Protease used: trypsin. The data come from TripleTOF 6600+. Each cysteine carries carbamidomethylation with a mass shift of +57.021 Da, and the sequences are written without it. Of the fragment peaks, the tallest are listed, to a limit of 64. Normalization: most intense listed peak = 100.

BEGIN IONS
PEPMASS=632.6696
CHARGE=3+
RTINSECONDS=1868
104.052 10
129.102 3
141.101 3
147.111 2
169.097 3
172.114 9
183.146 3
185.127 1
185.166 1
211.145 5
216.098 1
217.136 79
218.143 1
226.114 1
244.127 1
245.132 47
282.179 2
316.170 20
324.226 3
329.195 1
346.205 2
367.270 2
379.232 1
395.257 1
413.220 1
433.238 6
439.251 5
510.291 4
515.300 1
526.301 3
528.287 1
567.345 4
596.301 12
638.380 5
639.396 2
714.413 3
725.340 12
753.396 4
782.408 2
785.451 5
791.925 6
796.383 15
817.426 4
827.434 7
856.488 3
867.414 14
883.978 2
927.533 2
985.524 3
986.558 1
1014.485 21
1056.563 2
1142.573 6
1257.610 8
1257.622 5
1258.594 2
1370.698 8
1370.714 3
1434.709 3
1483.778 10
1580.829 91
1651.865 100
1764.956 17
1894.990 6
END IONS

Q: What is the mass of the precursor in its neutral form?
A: By the relation M = (m/z − 1.00728) × 3, M is 1894.987 Da.

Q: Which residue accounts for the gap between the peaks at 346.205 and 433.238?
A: A gap of 87.033 fits serine (S), residue mass 87.032.

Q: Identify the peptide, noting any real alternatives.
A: MIAPLLDKFAAEYSQAK, very strong, 99%

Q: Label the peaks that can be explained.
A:
  104.052 imm(M)
  129.102 y1-H2O
  141.101 internal AP-CO
  147.111 y1
  169.097 internal AP
  185.127 internal IA
  211.145 internal PL
  216.098 internal SQ
  217.136 a2
  244.127 internal DK
  245.132 b2
  282.179 internal IAP
  316.170 b3
  324.226 internal PLL
  346.205 y3
  413.220 b4
  433.238 y4
  439.251 internal PLLD
  515.300 b9^2
  526.301 b5
  567.345 internal PLLDK
  596.301 y5
  639.396 b6
  714.413 internal PLLDKF
  725.340 y6
  782.408 y14-NH3^2
  796.383 y7
  817.426 y15-H2O^2
  867.414 y8
  1014.485 y9
  1142.573 y10
  1257.610 y11
  1370.698 y12
  1483.778 y13
  1580.829 y14
  1651.865 y15
  1764.956 y16

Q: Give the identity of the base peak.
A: The signal at m/z 1651.865 corresponds to y15, namely the last 15 residues (APLLDKFAAEYSQAK), charge 1+.

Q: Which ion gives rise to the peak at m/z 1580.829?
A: Ion: y14. m/z: 1580.829. Corresponds to the last 14 residues (PLLDKFAAEYSQAK), charge 1+.